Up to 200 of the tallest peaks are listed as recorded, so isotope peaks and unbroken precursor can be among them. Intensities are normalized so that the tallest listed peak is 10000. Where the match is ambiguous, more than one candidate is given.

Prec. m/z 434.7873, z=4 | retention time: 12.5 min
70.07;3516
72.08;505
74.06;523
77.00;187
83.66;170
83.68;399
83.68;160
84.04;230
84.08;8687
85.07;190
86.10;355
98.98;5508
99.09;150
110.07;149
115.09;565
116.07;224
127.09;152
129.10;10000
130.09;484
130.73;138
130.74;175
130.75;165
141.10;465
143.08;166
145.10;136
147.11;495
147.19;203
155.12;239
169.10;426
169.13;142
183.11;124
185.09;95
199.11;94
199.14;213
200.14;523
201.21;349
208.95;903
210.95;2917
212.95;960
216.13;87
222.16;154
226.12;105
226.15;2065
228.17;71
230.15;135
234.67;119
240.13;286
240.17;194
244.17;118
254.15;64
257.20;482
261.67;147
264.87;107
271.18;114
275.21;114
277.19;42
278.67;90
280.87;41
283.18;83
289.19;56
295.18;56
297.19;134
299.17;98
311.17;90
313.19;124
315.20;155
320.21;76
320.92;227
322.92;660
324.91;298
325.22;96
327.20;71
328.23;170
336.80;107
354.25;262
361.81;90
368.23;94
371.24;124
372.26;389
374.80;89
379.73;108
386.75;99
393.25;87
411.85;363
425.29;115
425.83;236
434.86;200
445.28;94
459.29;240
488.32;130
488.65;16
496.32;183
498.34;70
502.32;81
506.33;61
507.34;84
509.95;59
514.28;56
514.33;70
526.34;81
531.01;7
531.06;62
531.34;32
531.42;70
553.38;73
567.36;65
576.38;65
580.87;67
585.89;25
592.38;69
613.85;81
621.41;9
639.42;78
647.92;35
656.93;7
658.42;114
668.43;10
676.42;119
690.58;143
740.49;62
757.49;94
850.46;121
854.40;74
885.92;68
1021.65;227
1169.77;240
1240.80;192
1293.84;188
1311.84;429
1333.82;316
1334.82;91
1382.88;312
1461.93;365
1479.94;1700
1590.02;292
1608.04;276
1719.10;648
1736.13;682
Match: KKPAAAGVKKVAKSPKK [high, 99%]
Modified residues: none; Chemical formula: C79H146N24O19; Error: +0.3 ppm; Explained intensity: 55%; Bonds covered: 13 of 16; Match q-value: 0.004; Protein match: Histone H1.5 (H1-5, P16401); Location: 160-176; Observed mass: 1735.120 Da; Residues the ladder does not order: G7-V8, A12-K13
Peak annotations: Imm-P 70.07 | Imm-V 72.08 | y1++ 74.06 | Imm-K-NH3 84.08 | b2++ 129.10 | y1-NH3 130.09 | y1 147.11 | y4++ 230.15 | internal-PAA 240.13 | b2-NH3 240.17 | b2 257.20 | y2 275.21 | internal-KSP-H2O 295.18 | internal-KPA 297.19 | internal-AAGV 299.17 | internal-PAAA 311.17 | internal-KSP 313.19 | b3 354.25 | internal-KPAA 368.23 | y3 372.26 | b4 425.29 | y4 459.29 | b5 496.32 | y9-H2O++ 498.34 | y9++ 507.34 | b11-NH3++ 531.34 | b6 567.36 | y11-H2O++ 576.38 | b13++ 639.42 | y6 658.42 | y7 757.49 | y11 1169.77 | y12 1240.80 | y13-H2O 1293.84 | y13 1311.84 | y14 1382.88 | b15 1461.93 | y15 1479.94 | b16 1590.02 | y16 1608.04 | precursor 1736.13

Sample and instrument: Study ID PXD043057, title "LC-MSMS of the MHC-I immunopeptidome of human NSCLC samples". Sample species: Homo sapiens. Sample conditions: material: lung tumor tissue; clinical group: non-small cell lung carcinoma; extract: MHC class I immunoprecipitation (W6/32), eluted peptides. No digest: the peptides were measured without adding a protease. MS used: orbitrap.